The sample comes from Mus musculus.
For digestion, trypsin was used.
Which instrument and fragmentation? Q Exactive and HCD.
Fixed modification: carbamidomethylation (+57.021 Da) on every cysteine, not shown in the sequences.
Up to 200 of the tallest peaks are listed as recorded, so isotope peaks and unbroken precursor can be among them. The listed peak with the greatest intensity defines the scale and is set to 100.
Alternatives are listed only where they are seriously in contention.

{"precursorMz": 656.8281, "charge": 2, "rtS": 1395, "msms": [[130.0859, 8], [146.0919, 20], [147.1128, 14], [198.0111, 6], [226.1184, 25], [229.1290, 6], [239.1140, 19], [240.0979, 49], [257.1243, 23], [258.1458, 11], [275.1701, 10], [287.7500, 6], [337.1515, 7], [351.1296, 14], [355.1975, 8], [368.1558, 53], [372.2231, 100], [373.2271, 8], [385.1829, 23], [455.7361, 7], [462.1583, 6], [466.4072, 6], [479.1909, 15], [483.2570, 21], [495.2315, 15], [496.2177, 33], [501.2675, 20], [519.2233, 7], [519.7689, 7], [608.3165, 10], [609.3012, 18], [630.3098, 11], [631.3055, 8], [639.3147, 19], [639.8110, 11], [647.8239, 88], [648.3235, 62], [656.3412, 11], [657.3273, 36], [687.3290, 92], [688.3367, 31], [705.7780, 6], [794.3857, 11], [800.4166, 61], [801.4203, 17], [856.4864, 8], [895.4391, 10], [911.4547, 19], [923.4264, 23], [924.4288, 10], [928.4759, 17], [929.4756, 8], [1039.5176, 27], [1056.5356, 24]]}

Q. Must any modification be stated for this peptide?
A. No, there is none to report.

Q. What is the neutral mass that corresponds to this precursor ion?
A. 1311.642 Da = 2 × (m/z − 1.00728).

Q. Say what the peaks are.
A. 147.1128 y1; 275.1701 y2; 372.2231 y3; 501.2675 y4; 630.3098 y5; 687.3290 y6; 800.4166 y7; 928.4759 y8; 1056.5356 y9; 257.1243 b2; 385.1829 b3; 130.0859 y1-NH3; 258.1458 y2-NH3; 355.1975 y3-NH3; 483.2570 y4-H2O; 911.4547 y8-NH3; 455.7361 y8-H2O²⁺; 1039.5176 y9-NH3; 519.7689 y9-H2O²⁺; 239.1140 b2-H2O; 240.0979 b2-NH3; 368.1558 b3-NH3; 495.2315 b4-H2O; 496.2177 b4-NH3; 608.3165 b5-H2O; 609.3012 b5-NH3; 794.3857 b7-H2O; 923.4264 b8-H2O; 229.1290 a2; 647.8239 parent-H2O²⁺; 226.1184 int PQ; 373.2271 y3 M+1; 648.3235 parent-H2O²⁺ M+1; 688.3367 y6 M+1; 801.4203 y7 M+1; 924.4288 b8-H2O M+1; 929.4756 y8 M+1

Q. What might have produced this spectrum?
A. QQQQLGEEPQK
Confidence in the match: 0.99

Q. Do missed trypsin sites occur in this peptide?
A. No, none.

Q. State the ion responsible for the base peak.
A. The signal at m/z 372.2231 corresponds to y3, namely the last 3 residues (PQK), charge 1+.

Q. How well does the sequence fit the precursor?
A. With a calculated m/z of 656.8282, the error comes to -0.2 ppm.

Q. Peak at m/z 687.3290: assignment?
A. The m/z 687.3290 peak is y6, meaning the last 6 residues (GEEPQK), charge 1+.